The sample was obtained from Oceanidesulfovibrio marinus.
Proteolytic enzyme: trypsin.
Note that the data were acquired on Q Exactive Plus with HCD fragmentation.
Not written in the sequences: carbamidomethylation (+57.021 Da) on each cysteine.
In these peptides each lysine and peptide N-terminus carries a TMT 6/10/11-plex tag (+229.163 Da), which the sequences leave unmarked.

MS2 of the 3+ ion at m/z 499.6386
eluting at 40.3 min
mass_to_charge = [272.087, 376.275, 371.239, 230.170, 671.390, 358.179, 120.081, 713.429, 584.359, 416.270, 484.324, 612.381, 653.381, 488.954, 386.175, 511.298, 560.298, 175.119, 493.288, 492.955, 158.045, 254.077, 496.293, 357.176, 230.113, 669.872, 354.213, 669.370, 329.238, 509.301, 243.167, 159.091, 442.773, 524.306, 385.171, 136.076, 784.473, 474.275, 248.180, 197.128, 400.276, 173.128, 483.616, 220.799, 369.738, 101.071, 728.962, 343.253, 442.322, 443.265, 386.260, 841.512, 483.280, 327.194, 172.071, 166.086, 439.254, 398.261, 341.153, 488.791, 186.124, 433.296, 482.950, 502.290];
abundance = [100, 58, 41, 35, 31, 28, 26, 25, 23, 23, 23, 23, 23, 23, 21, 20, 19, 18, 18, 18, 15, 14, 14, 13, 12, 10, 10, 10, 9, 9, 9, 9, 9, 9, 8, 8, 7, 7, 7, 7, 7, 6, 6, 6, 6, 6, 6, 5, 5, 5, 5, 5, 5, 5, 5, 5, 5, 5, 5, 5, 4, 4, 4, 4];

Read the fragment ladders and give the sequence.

For precursor m/z 499.6386 and charge 3+: neutral mass 1495.894 Da.

From the C-terminus, the y series, with water plus one proton (19.018) as its origin:
y1 175.119: +156.101 = R
y3 371.239: +196.120 = perhaps P + V (order unknown)
y4 484.324: +113.085 = L/I
y5 612.381: +128.057 = Q
y6 713.429: +101.048 = T
Delta (MH+ - last y): 783.47 = unidentified residues

The b-ion series, read from the N-terminus, with a start of 1.007 (one proton):
b1 329.238: +328.231 = V with the terminal +229.16
b2 416.270: +87.032 = S
b4 584.359: +168.089 = perhaps A + P (order unknown)
b5 671.390: +87.031 = S
b6 784.473: +113.083 = L/I

From these steps alone: VS[168.089]SLTQL[196.120]R. I and L are not distinguished.

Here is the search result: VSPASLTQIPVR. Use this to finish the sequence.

- PA: calculated 168.090, observed 168.089
- PV: calculated 196.121, observed 196.120
Calculated mass 1495.893 Da; observed 1495.894 Da.

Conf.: firm, 99%
What each peak is: 101.071 is imm. Q, 175.119 is y1, 186.124 is y3^2, 230.170 is cleaved tag, 329.238 is b1, 354.213 is y3-NH3, 371.239 is y3, 398.261 is b2-H2O, 416.270 is b2, 484.324 is y4, 584.359 is b4, 612.381 is y5, 653.381 is b5-H2O, 671.390 is b5, 713.429 is y6, 784.473 is b6